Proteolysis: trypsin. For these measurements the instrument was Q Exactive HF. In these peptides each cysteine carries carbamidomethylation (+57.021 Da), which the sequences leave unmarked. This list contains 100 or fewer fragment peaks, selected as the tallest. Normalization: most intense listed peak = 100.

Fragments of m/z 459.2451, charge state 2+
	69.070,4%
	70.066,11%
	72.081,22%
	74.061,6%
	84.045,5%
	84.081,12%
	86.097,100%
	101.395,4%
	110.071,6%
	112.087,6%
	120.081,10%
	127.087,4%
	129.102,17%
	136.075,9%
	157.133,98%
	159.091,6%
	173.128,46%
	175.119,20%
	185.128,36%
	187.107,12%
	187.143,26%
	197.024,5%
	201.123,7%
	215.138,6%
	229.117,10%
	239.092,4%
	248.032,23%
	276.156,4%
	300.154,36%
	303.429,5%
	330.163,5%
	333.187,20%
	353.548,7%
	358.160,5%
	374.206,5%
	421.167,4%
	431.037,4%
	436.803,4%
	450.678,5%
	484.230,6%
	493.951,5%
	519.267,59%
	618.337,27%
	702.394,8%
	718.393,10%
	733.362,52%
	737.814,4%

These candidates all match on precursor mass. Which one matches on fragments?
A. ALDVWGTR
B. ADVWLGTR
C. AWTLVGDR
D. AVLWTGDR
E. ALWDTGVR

Option A. The counts of b and y ions that match are 7 for A, 2 for B, 1 for C, 1 for D and 3 for E.

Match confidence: 0.99
Fragment matches:
y1+	175.119
y3+	333.187
y4+	519.267
y5+	618.337
y6+	733.362
b2+	185.128
b3+	300.154
a2+	157.133
internal-LD-CO	201.123
internal-LD	229.117
immonium V	72.081
immonium T	74.061
immonium L/I	86.097
immonium R-NH3	112.087
immonium W	159.091